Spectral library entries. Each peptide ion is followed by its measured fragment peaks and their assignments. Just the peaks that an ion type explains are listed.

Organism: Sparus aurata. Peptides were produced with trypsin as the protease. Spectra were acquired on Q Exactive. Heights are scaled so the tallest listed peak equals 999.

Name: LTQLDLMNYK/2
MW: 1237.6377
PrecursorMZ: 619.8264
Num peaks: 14
86.097 999 immonium L/I
101.071 304 immonium Q
129.102 188 y1-H2O
136.075 178 immonium Y
187.144 182 a2
197.128 151 b2-H2O
201.123 207 int. LD-CO
229.117 232 int. LD
310.175 294 y2
325.186 145 b3-H2O
555.256 170 y4
668.343 189 y5
783.362 166 y6
896.452 317 y7
Posterior probability: 99%

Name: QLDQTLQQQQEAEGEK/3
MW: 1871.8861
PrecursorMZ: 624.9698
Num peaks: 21
129.101 775 y1-H2O
130.085 393 y1-NH3
147.112 698 y1
240.096 999 int. QE-H2O
242.148 294 b2
244.091 268 int. DQ
257.122 336 int. QQ
258.107 317 int. QE
333.174 621 y3
357.173 279 b3
462.215 312 y4
533.253 571 y5
568.269 508 b5-H2O
569.247 256 b5-NH3
586.277 450 b5
662.292 527 y6
773.325 368 y7-NH3
790.351 693 y7
901.381 378 y8-NH3
918.412 327 y8
1029.443 327 y9-NH3
Posterior probability: 99%

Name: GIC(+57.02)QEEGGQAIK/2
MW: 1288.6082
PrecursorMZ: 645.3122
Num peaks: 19
101.071 283 immonium Q
102.055 259 immonium E
129.102 888 y1-H2O
130.086 548 y1-NH3
133.042 999 immonium C(cam)
143.117 780 a2
147.112 903 y1
171.112 303 b2
260.196 158 y2
331.142 229 b3
331.232 201 y3
418.137 158 int. C(+57.02)QE
560.257 155 y10^2
573.333 368 y6
702.375 459 y7
831.414 673 y8
942.446 240 y9-NH3
959.475 228 y9
1119.504 201 y10
Posterior probability: 99%